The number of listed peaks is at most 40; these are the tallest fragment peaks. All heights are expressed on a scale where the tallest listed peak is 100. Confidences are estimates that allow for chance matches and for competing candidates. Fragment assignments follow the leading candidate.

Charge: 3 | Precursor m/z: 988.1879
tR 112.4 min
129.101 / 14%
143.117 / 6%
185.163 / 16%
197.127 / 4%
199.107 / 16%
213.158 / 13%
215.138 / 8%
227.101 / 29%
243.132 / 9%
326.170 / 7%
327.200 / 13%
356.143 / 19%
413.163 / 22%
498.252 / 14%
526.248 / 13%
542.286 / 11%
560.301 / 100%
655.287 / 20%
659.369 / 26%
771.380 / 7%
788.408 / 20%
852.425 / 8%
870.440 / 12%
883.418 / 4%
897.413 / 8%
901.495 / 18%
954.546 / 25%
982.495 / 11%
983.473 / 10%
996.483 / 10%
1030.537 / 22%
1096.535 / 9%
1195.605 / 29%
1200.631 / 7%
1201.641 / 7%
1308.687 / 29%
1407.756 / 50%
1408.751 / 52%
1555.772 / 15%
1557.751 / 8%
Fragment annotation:
y1-H2O 129.101
a2 185.163
int PV 197.127
int PE-CO 199.107
b2 213.158
int EI-CO 215.138
int PE 227.101
int EI 243.132
int PVE 326.170
b3 327.200
int PEE 356.143
int PEEG 413.163
int PEEGI 526.248
y5-H2O 542.286
y5 560.301
int PEEGIE 655.287
y6 659.369
y7-NH3 771.380
y7 788.408
b8-H2O 852.425
b8 870.440
y8 901.495
p-NH3(3+) 982.495
y9 1030.537
b11 1195.605
y11 1200.631
y11 13C 1201.641
b12 1308.687
b13 1407.756
b13 13C 1408.751
y14 1555.772
Peptide: VLNVGYSHPVEIVPEEGIEIEVPSQTK
Reliability: fairly confident, 90%
Theoretical neutral mass: 2961.5335 Da; Error: +2.8 ppm; Bond coverage: 12 of 26; Protein match: Large ribosomal subunit protein uL6 (rplF, P46898); Observed mass: 2961.542 Da; Order not fixed by the main ion series: V1-L2, V4-H8, P9-E11, P14-E16, G17-I18, P23-K27

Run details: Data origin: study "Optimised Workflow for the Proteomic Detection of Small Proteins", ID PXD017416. Organism of origin: Bacillus subtilis subsp. subtilis str. 168. Experimental condition: strain: 168 trp+; material: cells (intracellular proteins); extract: Lys-C digest; method: Q Exactive, HCD. Fragmentation | HCD.